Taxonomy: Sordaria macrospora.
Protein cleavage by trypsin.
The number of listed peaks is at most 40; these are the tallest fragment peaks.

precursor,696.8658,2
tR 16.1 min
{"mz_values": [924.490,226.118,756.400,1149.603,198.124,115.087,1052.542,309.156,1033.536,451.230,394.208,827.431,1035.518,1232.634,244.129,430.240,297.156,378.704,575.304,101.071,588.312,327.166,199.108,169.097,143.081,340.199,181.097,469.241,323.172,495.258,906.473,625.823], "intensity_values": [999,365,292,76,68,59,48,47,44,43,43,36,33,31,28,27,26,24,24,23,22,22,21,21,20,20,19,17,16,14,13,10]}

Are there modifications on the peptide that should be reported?
No, there is none to report.

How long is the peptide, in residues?
The peptide is 15 residues long.

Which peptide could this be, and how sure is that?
{"AATPQPAPAASPASR": "99%"}

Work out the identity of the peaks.
924.49 (y10), 226.12 (b3-H2O), 756.40 (y8), 1149.60 (y12), 115.09 (a2), 1052.54 (y11), 309.16 (int. TPQ-H2O), 451.23 (b5-H2O), 394.21 (int. PQPA), 827.43 (y9), 1035.52 (y11-NH3), 1232.63 (y13-H2O), 244.13 (b3), 430.24 (y4), 297.16 (int. QPA), 378.70 (y8^2), 575.30 (y12^2), 101.07 (immonium Q), 588.31 (y6), 327.17 (int. TPQ), 199.11 (int. TP), 169.10 (int. PA), 143.08 (b2), 181.10 (int. TP-H2O), 469.24 (b5), 323.17 (b4-H2O), 495.26 (int. PAPAAS), 906.47 (y10-H2O), 625.82 (y13^2)